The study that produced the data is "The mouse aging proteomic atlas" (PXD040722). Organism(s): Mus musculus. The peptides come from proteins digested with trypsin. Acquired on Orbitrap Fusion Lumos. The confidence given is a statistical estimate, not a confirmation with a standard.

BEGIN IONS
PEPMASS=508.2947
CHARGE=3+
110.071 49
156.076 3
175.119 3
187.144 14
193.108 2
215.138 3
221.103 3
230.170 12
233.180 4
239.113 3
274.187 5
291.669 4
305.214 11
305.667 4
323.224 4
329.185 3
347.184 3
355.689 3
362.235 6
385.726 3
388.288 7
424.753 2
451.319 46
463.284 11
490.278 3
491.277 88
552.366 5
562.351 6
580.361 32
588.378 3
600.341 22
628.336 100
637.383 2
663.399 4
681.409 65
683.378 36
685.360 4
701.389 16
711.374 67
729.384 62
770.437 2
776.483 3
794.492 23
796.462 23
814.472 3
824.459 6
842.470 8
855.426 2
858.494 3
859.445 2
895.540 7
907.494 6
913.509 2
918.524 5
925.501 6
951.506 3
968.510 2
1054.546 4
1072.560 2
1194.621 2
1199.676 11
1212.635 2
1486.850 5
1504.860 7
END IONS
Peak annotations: [(451.319, "y1"), (580.361, "y2"), (681.409, "y3"), (794.492, "y4"), (895.540, "y5"), (362.235, "b1"), (491.277, "b2"), (628.336, "b3"), (729.384, "b4"), (842.470, "b5"), (1072.560, "b7"), (562.351, "y2-H2O"), (663.399, "y3-H2O"), (776.483, "y4-H2O"), (305.667, "b3-H2O++"), (711.374, "b4-H2O"), (824.459, "b5-H2O"), (925.501, "b6-H2O"), (1054.546, "b7-H2O"), (463.284, "a2"), (600.341, "a3"), (701.389, "a4"), (814.472, "a5"), (187.144, "TL-CO internal"), (215.138, "TL internal"), (221.103, "HT-H2O internal"), (239.113, "HT internal"), (110.071, "H immonium"), (305.214, "tag ion")]
Best candidate: [TMTpro]-GEHTLTEK[TMTpro]
Assignment confidence: 0.99
PTMs: a TMTpro tag on the N-terminus and a TMTpro tag on K8
Calculated monoisotopic mass: 1521.8648 Da
Intensity explained: 78%
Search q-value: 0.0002
Order taken from the database: none